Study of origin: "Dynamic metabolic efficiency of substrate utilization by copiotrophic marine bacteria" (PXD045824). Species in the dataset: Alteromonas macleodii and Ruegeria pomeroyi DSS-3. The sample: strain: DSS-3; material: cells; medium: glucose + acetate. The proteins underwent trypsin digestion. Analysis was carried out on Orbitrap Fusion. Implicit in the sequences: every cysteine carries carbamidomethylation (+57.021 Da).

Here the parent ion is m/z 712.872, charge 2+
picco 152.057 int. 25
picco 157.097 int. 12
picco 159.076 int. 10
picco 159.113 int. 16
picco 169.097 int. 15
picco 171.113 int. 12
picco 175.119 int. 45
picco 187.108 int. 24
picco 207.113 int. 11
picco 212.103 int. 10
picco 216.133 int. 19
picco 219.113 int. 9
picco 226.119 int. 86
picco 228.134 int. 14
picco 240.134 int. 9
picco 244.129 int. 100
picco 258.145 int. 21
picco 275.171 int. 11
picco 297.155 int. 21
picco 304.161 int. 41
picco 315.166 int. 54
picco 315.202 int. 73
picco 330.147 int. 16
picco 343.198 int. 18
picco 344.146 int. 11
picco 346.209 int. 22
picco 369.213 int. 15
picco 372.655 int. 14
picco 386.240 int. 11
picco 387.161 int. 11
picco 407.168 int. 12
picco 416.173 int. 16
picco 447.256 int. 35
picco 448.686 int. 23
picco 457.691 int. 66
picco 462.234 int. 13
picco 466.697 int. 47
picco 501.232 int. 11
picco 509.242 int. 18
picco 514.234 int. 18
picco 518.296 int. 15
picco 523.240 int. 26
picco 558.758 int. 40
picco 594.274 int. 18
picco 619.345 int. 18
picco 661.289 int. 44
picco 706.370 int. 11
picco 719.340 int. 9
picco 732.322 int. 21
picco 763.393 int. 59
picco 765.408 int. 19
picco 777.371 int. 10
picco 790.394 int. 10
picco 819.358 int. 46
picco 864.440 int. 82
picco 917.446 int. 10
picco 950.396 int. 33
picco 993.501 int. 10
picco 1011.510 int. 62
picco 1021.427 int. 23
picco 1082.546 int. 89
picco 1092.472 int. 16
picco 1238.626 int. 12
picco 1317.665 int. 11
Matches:
#1 VSGVAFTGSTATAQK (firm, 99%)
Molecular formula: C61H101N17O22 | Calculated mass: 1423.7307 Da | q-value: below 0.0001 | Taxon: Ruegeria pomeroyi | Neutral mass: 1423.729 Da | Order not shown by the fragments: V1-S2, Q14-K15
Peak assignments: 157.10 is internal GV, 159.08 is internal TG, 159.11 is a2, 169.10 is b2-H2O, 171.11 is internal VA, 187.11 is b2, 216.13 is a3, 219.11 is internal AF, 226.12 is b3-H2O, 228.13 is internal GVA, 244.13 is b3, 258.15 is y2-NH3, 275.17 is y2, 315.17 is internal SGVA, 315.20 is a4, 343.20 is b4, 346.21 is y3, 447.26 is y4, 518.30 is y5, 619.35 is y6, 706.37 is y7, 763.39 is y8, 864.44 is y9, 993.50 is y10-H2O, 1011.51 is y10, 1082.55 is y11, 1238.63 is y13
Probably mixed in: DRDYHGSTLAAMSAGGQDER, 3+, precursor 712.98. Ions: 175.12 is y1, 304.16 is y2, 387.16 is b3, 661.29 is y6, 732.32 is y7, 819.36 is y8, 950.40 is y9, 1092.47 is y11